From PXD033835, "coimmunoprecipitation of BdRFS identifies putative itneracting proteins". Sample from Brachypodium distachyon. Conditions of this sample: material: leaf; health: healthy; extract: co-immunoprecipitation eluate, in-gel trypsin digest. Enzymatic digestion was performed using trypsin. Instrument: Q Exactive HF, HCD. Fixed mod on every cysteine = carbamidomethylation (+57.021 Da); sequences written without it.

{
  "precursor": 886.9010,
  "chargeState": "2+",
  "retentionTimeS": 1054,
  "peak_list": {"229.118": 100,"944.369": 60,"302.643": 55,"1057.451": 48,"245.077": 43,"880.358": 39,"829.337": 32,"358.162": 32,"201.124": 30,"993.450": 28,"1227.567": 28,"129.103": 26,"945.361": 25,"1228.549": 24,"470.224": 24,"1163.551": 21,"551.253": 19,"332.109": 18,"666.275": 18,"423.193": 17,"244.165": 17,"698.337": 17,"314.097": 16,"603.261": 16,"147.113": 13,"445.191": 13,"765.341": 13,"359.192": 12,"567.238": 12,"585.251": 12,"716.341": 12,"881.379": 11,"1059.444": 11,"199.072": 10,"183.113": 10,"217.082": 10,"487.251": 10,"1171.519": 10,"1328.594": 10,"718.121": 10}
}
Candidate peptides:
1) LDESTGLIDYDQM(ox)EK (confidence 99%)
Modified residues: oxidation on M13
Bonds covered: 12 of 14
Precursor neutral mass: 1771.787 Da
Order taken from the database: L1-D2, M13-E14
Ions assigned: y1-H2O at 129.103; y1 at 147.113; ES-H2O internal at 199.072; a2 at 201.124; ES internal at 217.082; b2 at 229.118; DE internal at 245.077; DES-H2O internal at 314.097; DES internal at 332.109; b3 at 358.162; y3-CH4SO at 359.192; y3 at 423.193; b4 at 445.191; y4-CH4SO at 487.251; y4 at 551.253; b6-H2O at 585.251; b6 at 603.261; y5 at 666.275; b7-H2O at 698.337; b7 at 716.341; y6-CH4SO at 765.341; y6 at 829.337; y7 at 944.369; y8-CH4SO at 993.450; y8 at 1057.451; y10-CH4SO at 1163.551; y10 at 1227.567; y11 at 1328.594